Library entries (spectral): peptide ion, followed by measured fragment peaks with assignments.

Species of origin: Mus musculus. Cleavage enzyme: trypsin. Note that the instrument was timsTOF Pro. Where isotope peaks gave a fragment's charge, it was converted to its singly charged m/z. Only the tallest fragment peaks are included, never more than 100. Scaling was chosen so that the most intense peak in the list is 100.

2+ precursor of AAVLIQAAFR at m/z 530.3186
196.245 1
197.126 5
212.065 5
212.082 1
243.153 6
322.185 15 y2
326.106 3
331.157 8
355.231 29 b4
359.570 2
388.225 2
389.386 1
393.221 19 y3
398.689 9
409.743 6 y7++
425.215 5
437.214 8
459.271 9
459.791 6
464.260 29 y4
469.316 7
472.269 6
499.232 6
521.755 9
523.253 6
524.924 6
526.765 7
532.292 14
555.313 8
564.796 8
568.377 8 a6
581.206 7
590.256 5
592.319 71 y5
593.308 15
596.380 7 b6
618.298 6
620.343 8
625.365 5
647.283 4
647.313 4
667.427 6 b7
673.305 5
675.883 7
676.892 8
690.403 7
705.403 100 y6
730.257 4
732.959 6
734.372 15
740.462 4
741.354 4
746.428 4
784.320 6
785.310 6
800.351 10
802.400 6
812.354 5
814.322 2
817.402 5
818.490 62 y7
840.433 6
862.455 5
889.491 3
898.466 5
904.499 3
917.561 12 y8
924.549 3
931.466 2
948.513 5
990.610 3
1030.534 3
1058.496 26
1059.414 17
1059.630 34 precursor
Assignment confidence: 0.99